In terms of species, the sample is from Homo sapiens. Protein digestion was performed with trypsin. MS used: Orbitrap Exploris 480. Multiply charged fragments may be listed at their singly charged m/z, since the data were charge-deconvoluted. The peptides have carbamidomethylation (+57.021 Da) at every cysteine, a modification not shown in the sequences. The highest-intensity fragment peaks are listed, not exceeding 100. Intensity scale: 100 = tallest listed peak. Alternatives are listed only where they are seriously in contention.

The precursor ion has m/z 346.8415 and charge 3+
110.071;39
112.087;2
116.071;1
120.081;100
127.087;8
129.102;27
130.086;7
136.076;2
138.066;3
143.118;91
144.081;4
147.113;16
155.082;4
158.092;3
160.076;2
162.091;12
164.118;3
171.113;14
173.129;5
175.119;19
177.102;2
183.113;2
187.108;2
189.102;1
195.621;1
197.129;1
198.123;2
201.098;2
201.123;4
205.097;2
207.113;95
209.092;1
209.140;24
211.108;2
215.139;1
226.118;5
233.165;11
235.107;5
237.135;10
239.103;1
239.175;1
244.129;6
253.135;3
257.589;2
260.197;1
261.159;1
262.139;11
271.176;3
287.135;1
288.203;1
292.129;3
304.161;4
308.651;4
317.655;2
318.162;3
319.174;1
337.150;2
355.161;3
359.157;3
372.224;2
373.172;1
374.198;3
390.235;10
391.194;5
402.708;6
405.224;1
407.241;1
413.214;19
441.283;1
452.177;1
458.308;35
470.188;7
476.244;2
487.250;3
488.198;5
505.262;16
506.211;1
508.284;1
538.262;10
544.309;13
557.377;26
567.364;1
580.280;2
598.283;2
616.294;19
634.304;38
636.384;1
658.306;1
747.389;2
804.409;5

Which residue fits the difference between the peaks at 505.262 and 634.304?
Spacing 129.042 -> glutamate (E), residue mass 129.043.

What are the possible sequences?
SFGIEDKDK
Certainty: high, 99%

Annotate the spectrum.
120.081 = immonium F | 129.102 = y1-H2O | 130.086 = y1-NH3 | 143.118 = int. GI-CO | 147.113 = y1 | 171.113 = int. GI | 177.102 = int. FG-CO | 187.108 = y3-NH3++ | 195.621 = y3++ | 205.097 = int. FG | 207.113 = a2 | 235.107 = b2 | 244.129 = y2-H2O | 253.135 = y4++ | 262.139 = y2 | 292.129 = b3 | 308.651 = y5-H2O++ | 317.655 = y5++ | 355.161 = int. EDK-H2O | 359.157 = int. DKD | 372.224 = y3-H2O | 373.172 = int. EDK | 374.198 = y6++ | 390.235 = y3 | 402.708 = y7++ | 476.244 = y8++ | 487.250 = y4-H2O | 488.198 = int. EDKD | 505.262 = y4 | 616.294 = y5-H2O | 634.304 = y5 | 747.389 = y6 | 804.409 = y7